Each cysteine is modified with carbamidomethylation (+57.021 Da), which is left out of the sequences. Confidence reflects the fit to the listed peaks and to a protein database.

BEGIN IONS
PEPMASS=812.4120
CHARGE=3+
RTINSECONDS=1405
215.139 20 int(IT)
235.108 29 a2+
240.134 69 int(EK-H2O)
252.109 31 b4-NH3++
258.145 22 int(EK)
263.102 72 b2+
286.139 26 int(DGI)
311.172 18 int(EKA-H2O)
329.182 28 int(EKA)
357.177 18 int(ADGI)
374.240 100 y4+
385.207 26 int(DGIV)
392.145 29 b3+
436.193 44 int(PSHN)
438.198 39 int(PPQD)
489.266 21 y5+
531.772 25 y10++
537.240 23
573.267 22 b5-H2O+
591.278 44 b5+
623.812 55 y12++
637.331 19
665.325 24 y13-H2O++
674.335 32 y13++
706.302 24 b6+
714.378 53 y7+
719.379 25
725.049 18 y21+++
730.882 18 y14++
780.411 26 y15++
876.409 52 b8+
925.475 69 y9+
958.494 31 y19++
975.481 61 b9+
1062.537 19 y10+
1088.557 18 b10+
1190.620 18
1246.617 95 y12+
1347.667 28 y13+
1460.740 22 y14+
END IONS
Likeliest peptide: FDEKADGIVITPSHNPPQDGGIK [99%]
Mods: none
Theoretical neutral mass: 2434.2129 Da
Bond coverage: 14 of 22
Protein's organism: Aliivibrio salmonicida

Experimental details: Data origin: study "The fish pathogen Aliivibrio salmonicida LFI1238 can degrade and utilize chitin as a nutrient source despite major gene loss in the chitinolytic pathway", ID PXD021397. The specimen is from Aliivibrio salmonicida LFI1238. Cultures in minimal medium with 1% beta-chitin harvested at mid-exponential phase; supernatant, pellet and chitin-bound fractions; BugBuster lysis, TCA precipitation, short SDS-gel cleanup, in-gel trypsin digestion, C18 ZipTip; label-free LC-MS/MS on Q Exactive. Experimental condition: strain: LFI1238; medium: minimal medium with 1% beta-chitin as sole carbon source; time: mid-exponential phase. Protease: trypsin. Fragmentation by HCD; spectra measured on Q Exactive.